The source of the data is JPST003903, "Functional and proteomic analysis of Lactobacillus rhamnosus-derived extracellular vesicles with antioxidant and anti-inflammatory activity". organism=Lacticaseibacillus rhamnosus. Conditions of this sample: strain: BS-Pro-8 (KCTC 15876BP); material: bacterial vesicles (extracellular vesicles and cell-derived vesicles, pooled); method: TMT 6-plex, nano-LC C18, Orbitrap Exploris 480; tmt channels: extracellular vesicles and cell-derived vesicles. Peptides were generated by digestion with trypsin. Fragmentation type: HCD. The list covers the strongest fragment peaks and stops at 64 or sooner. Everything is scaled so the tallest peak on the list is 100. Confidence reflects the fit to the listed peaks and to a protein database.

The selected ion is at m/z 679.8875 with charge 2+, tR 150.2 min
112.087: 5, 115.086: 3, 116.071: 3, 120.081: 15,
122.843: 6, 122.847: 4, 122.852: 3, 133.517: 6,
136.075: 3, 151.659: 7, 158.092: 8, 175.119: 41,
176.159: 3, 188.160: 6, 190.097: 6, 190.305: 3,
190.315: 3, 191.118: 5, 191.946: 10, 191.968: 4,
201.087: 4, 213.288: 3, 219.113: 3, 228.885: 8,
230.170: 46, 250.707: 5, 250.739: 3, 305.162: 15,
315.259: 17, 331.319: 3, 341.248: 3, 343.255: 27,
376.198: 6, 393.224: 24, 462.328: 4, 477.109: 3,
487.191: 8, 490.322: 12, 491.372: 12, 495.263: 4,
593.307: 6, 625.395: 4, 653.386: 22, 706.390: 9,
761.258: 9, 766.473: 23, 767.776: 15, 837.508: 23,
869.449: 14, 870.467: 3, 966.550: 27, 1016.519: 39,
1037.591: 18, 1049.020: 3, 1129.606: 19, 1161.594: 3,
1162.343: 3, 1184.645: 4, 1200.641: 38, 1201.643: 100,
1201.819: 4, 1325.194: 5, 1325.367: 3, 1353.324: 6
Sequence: [+229.1629]-LFYLAEAFR
Certainty: 0.99
Mods: a TMT 6/10/11-plex tag on the N-terminus | Elemental formula: C64[13C]4H100N13[15N]O15 | Calculated monoisotopic mass: 1357.7597 Da | Precursor error: +0.5 ppm | Explained intensity: 57% | Species: Lacticaseibacillus rhamnosus | Observed mass: 1357.760 Da | Order not fixed by the main ion series: none
Fragment matches:
230.170  intact tag
175.119  y1
1016.519  y8
343.255  b1
966.550  b6
393.224  y3
837.508  b5
766.473  b4
653.386  b3
1037.591  b7
315.259  a1
120.081  immonium F
305.162  y2-17
869.449  y7
490.322  b2
706.390  y6
158.092  y1-17
376.198  y3-17
593.307  y5
112.087  immonium R-17
191.118  AF-28 internal
1184.645  b8
495.263  FYLA internal
201.087  AE internal
462.328  a2
625.395  a3
136.075  immonium Y
219.113  AF internal